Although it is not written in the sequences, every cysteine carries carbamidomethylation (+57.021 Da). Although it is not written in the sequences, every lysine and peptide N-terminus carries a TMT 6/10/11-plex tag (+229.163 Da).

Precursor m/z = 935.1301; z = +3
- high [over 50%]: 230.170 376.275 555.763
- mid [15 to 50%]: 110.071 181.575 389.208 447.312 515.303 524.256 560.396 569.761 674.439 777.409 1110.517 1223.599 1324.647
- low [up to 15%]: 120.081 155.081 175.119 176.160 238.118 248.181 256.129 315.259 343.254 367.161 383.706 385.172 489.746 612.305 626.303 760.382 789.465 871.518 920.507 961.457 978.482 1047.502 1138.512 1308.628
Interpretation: ERFDSNCITPGTEFMDNLAK
Assignment confidence: confident, 99%
Mods: only the fixed ones
Elemental formula: C115[13C]8H193N29[15N]2O39S2
Monoisotopic mass: 2802.3722 Da
Precursor error: -1.3 ppm
Share of listed intensity explained: 61%
Source protein: 5'-3' exoribonuclease 2 (Xrn2, Q9DBR1)
Protein positions: 153-172
Protein's organism: Mus musculus
Observed mass: 2802.368 Da
Fragment ions:
Imm-F 120.081
int. PG 155.081
whole tag 230.170
int. TPG-H2O 238.118
int. TPG 256.129
y1 376.275
int. PGTE 385.172
b4++ 389.208
y2 447.312
b6++ 489.746
y3 560.396
b7++ 569.761
b8++ 626.303
y4 674.439
b4-NH3 760.382
b4 777.409
y5 789.465
y6 920.507
b6-NH3 961.457
b6 978.482
a7 1110.517
b7 1138.512

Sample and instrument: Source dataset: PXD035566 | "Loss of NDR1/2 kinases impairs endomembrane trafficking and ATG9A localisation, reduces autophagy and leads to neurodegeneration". Material from Mus musculus was analysed. The sample: strain: C57BL/6J background; material: hippocampus; time: postnatal day 20; extract: total proteome (phospho-enrichment flow-through), high-pH reversed-phase fraction; tmt mix: 5 control and 5 Ndr1/2 double knockout hippocampi; fraction: high-pH fraction 4. The peptides result from digestion with trypsin. For these measurements the instrument was Orbitrap Eclipse and fragmentation was done by HCD.